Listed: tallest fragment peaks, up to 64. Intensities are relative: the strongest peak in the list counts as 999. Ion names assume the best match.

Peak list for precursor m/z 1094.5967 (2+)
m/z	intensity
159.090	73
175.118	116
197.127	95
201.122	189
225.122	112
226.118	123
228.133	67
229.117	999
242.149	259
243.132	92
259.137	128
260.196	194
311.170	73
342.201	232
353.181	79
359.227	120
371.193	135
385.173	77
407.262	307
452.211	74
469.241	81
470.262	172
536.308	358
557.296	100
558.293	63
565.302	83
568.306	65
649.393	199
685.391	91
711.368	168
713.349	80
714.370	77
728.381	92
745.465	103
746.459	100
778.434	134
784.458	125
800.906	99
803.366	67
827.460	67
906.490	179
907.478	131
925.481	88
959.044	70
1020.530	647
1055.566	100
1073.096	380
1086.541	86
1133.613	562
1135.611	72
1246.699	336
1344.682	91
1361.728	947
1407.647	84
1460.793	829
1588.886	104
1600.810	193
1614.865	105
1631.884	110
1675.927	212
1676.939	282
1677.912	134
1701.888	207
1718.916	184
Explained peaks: 260.20: y2+ +LK, 407.26: y3+ +F, 536.31: y4+ +E, 649.39: y5+ +I, 778.43: y6+ +E, 906.49: y7+ +Q, 1020.53: y8+ +N, 1133.61: y9+ +L, 1246.70: y10+ +L, 1361.73: y11+ +D, 1460.79: y12+ +V, 1631.88: y13+ +K[+43.0058], 1718.92: y14+ +S, 229.12: b2+ +VE, 342.20: b3+ +L, 470.26: b4+ +Q, 557.30: b5+ +S, 728.38: b6+ +K[+43.0058], 827.46: b7+ +V, 1055.57: b9+ +DL, 1344.68: y11-NH3+, 1614.87: y13-NH3+, 1701.89: y14-NH3+, 711.37: b6-NH3+, 201.12: a2+, 225.12: int. EL-H2O, 228.13: int. LN, 242.15: int. LQ, 243.13: int. EL, 259.14: int. SK[+43.0058], 353.18: int. ELQ-H2O, 371.19: int. ELQ
Best candidate: VELQSK[+43.0058]VDLLNQEIEFLK (probable)
Elemental formula: C98H162N24O32 | Calculated mass: 2187.1787 Da | Mass error: +0.1 ppm | Explained intensity: 70% | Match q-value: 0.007

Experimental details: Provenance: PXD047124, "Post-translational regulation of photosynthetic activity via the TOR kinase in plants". Species: Nicotiana benthamiana. Sample conditions: material: leaf; treatment: biotin labelling; time: 2 h; extract: streptavidin enrichment of biotinylated proteins. Proteolytic enzyme: trypsin. Measured on Q Exactive (HCD).